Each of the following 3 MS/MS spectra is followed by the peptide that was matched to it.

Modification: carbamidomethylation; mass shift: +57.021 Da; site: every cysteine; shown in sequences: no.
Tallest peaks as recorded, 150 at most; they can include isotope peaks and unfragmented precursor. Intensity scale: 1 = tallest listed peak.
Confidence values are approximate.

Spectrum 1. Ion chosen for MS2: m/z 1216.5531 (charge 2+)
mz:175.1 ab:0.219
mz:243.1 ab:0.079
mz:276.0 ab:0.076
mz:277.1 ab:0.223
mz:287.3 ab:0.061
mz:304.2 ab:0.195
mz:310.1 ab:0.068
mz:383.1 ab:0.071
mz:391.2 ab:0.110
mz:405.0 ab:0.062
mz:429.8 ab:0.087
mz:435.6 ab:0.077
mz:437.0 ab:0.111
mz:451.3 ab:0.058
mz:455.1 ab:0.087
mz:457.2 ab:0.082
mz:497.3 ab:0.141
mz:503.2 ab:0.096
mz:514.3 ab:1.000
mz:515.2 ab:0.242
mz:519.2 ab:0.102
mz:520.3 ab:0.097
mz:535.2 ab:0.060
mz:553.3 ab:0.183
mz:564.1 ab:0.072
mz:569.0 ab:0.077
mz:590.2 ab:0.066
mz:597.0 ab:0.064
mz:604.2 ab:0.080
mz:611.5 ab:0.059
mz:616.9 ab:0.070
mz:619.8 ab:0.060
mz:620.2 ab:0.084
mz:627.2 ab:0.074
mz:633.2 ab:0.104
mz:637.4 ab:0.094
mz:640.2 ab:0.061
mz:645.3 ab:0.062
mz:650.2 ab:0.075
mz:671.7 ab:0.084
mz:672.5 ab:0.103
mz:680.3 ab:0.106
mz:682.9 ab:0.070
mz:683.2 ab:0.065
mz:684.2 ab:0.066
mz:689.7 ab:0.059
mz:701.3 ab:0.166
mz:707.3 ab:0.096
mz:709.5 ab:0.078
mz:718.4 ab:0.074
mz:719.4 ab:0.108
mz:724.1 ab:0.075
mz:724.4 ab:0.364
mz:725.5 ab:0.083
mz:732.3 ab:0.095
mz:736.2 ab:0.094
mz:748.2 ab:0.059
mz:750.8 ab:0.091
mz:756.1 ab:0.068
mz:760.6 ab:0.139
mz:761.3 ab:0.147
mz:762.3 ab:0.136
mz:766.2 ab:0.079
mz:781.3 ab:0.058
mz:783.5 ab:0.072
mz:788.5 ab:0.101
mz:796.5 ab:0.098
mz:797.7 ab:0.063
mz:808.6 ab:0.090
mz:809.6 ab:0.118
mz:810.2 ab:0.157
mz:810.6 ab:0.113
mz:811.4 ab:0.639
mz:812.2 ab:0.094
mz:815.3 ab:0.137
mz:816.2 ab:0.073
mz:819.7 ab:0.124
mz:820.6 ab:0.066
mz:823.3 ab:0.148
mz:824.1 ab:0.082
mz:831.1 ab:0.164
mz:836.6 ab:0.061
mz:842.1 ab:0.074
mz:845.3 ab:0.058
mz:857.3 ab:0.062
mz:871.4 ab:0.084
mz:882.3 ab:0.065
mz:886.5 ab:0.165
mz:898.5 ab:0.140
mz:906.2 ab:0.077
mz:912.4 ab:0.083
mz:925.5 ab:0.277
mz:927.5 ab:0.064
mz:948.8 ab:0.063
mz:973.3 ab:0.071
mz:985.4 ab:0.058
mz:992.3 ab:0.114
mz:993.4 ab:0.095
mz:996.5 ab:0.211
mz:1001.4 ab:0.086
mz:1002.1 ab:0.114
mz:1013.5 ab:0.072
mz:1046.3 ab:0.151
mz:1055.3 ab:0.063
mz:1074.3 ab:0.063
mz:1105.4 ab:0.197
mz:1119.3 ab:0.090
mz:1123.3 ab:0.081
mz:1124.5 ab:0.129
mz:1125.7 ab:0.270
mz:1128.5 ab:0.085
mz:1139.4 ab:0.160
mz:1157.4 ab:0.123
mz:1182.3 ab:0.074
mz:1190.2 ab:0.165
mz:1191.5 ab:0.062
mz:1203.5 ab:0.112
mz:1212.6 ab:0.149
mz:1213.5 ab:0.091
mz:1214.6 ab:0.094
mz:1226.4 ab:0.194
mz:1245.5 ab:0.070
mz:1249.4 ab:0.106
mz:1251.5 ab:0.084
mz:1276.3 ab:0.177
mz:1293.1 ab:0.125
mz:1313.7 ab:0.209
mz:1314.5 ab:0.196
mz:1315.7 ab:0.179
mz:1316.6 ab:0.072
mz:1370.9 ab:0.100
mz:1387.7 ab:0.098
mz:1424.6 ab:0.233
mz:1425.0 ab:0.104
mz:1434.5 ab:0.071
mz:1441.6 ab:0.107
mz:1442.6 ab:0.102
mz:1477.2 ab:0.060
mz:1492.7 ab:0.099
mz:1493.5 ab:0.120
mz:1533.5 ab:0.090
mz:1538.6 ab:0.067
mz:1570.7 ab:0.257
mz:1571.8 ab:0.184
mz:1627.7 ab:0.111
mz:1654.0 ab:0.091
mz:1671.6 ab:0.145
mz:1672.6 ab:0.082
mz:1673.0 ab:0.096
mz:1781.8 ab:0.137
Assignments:
175.1,y1
277.1,b2
304.2,y2
391.2,b3
497.3,y4-NH3
514.3,y4
515.2,y4 M+1
519.2,b4
633.2,b5
724.4,y6
725.5,y6 M+1
761.3,b6
811.4,y7
812.2,y7 M+1
836.6,y15 2+
845.3,b7-NH3
925.5,y8
973.3,b8-H2O
996.5,y9
1119.3,b9
1125.7,y10
1203.5,b10-NH3
1212.6,y11
1213.5,y11 M+1
1313.7,y12
1314.5,y12 M+1
1441.6,y13
1442.6,y13 M+1
1570.7,y14
1571.8,y14 M+1
1781.8,y16-H2O
Possible sequences:
1. M[Oxidation]ENQNQTEQTSEANSPIPLER (99%)
PTMs: oxidation on M1
Measured neutral mass: 2431.092 Da

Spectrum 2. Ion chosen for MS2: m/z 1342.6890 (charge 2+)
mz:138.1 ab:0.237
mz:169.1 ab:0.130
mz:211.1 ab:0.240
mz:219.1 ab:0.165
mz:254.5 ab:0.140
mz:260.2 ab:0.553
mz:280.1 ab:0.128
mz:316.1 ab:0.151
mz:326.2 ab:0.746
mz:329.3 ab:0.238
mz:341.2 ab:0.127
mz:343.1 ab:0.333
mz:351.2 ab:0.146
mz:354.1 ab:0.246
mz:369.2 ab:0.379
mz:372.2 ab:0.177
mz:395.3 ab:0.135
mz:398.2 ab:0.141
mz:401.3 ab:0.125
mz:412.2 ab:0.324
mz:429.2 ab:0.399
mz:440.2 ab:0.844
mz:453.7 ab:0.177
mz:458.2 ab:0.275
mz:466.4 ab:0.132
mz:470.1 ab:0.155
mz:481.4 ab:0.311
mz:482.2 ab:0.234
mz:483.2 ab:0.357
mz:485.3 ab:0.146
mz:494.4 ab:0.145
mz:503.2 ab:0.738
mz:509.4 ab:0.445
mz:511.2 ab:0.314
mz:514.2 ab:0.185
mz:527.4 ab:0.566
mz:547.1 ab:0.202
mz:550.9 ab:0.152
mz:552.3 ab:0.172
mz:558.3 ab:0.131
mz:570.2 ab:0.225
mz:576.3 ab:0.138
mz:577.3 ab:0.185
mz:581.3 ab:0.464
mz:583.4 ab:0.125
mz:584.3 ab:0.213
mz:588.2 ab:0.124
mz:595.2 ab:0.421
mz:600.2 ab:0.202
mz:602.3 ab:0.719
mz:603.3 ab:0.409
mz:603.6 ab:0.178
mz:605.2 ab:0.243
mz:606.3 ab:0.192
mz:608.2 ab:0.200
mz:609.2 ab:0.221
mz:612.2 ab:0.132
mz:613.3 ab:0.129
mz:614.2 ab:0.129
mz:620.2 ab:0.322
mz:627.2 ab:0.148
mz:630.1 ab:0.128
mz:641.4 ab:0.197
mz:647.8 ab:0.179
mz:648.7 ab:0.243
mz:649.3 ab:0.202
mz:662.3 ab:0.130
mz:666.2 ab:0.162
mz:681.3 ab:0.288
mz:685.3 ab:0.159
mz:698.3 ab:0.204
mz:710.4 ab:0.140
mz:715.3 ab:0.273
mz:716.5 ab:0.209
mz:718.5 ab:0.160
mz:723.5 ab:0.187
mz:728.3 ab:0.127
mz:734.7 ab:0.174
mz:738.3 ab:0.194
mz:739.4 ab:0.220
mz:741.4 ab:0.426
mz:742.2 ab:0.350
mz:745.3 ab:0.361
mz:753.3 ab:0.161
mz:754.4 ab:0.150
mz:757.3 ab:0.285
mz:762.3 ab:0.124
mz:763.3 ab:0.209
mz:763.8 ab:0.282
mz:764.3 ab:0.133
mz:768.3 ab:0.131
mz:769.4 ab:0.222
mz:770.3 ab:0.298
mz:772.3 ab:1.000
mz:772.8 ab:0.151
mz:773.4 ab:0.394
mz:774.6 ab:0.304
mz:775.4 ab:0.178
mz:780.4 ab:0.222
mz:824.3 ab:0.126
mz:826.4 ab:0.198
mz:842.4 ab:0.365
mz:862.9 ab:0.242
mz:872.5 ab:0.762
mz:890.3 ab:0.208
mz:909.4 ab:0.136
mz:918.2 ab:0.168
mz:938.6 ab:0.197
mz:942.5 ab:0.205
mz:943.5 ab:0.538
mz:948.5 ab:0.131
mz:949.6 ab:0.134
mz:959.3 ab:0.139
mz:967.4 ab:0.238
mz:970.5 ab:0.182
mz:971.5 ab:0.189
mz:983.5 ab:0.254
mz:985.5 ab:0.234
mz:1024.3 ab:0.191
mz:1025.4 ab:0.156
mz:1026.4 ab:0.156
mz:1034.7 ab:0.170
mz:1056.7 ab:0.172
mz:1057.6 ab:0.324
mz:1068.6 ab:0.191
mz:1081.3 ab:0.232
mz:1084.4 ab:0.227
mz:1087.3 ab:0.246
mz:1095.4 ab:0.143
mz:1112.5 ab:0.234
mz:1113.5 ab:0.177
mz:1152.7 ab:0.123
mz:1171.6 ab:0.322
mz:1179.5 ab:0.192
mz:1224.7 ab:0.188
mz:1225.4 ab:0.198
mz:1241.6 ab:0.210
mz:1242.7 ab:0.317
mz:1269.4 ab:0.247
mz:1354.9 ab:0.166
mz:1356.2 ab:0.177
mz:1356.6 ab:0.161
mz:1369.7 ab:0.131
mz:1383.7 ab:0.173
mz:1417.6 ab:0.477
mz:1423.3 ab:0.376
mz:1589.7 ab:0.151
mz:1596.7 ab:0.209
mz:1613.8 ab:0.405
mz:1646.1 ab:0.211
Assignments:
219.1,b2
260.2,y2
316.1,b3
429.2,b4
503.2,y5
584.3,y6-H2O
602.3,y6
715.3,y7
728.3,b7-NH3
745.3,b7
772.3,y8
826.4,b8-H2O
942.5,y10 or b9-NH3
959.3,b9
970.5,y19 2+
1224.7,y13-NH3 or y24-H2O 2+
1241.6,y13
Possible sequences:
1. AM[Oxidation]PLDNSVDLEEIADLAVGLVGADLK (90%)
PTMs: oxidation on M2
Measured neutral mass: 2683.363 Da

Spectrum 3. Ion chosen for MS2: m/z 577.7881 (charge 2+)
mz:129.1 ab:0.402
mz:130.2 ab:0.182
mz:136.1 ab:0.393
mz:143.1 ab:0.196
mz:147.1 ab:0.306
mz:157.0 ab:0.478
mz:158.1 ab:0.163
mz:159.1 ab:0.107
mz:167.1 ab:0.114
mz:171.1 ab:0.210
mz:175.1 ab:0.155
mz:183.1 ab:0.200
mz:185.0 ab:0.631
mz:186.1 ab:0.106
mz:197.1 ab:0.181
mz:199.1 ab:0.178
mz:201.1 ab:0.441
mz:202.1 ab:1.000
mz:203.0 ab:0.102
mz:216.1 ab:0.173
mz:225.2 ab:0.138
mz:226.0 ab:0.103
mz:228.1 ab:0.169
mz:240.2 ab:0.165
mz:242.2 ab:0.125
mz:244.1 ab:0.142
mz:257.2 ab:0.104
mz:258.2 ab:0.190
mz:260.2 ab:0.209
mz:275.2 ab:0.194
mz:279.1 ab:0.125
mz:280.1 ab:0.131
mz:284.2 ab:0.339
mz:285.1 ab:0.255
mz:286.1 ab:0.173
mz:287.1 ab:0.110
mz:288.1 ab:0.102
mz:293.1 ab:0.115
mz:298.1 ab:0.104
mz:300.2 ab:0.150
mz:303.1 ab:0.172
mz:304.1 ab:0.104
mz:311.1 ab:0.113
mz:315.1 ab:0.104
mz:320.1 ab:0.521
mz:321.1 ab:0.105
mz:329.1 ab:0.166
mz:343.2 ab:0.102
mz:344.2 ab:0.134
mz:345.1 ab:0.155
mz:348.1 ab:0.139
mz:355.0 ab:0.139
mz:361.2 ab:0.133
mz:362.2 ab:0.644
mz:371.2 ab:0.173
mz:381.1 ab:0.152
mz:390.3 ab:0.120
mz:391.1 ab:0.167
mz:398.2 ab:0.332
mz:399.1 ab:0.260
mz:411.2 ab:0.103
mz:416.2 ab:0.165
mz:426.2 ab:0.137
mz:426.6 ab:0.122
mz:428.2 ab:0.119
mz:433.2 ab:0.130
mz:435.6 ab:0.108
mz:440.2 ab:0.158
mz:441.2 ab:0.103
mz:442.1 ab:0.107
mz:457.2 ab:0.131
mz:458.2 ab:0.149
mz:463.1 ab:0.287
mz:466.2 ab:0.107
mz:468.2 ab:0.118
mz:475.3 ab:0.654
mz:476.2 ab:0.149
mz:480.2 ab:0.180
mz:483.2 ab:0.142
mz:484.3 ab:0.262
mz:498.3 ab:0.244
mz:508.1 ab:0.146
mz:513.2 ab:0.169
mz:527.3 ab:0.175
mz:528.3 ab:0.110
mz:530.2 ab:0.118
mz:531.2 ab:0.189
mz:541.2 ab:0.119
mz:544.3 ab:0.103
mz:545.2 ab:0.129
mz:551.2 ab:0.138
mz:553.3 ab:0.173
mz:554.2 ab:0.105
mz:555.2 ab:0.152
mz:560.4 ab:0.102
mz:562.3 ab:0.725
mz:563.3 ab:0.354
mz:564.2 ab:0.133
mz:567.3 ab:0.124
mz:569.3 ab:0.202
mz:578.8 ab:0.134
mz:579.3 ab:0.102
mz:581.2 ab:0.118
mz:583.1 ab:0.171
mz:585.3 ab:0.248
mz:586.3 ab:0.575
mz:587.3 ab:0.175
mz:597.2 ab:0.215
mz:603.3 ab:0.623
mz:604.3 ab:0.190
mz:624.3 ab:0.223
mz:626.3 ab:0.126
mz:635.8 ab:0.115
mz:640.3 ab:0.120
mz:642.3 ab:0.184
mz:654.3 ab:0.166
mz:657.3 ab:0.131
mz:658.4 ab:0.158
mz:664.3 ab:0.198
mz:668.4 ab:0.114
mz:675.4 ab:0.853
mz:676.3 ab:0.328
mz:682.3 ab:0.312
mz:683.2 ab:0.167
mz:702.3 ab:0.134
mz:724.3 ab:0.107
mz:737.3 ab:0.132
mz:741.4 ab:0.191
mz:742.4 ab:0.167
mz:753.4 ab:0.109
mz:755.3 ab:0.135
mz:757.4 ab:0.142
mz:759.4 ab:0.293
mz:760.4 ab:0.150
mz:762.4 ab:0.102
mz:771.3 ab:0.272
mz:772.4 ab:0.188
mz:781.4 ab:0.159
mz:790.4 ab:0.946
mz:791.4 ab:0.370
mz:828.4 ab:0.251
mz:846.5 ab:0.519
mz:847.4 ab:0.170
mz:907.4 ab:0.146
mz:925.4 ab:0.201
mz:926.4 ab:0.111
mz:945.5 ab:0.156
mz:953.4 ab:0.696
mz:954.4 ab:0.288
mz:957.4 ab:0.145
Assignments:
129.1,y1-H2O
136.1,Y immonium
147.1,y1
185.0,b2-NH3
202.1,b2
242.2,y2-H2O
260.2,y2
344.2,y3-NH3
361.2,y3
458.2,y4-NH3
463.1,b4-NH3
475.3,y4
476.2,y4 M+1
480.2,b4
562.3,y5
563.3,y5 M+1
675.4,y6
676.3,y6 M+1
790.4,y7
791.4,y7 M+1
953.4,y8
954.4,y8 M+1
Possible sequences:
1. SNYDLSNTIK (99%)
PTMs: none
Measured neutral mass: 1153.562 Da

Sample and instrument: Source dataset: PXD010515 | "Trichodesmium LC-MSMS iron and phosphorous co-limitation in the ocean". Source organism: Trichodesmium erythraeum IMS101. Conditions of this sample: strain: IMS101. The digesting enzyme was trypsin. Spectra were acquired on Orbitrap Fusion. Fragment tolerance: 0.5 m/z.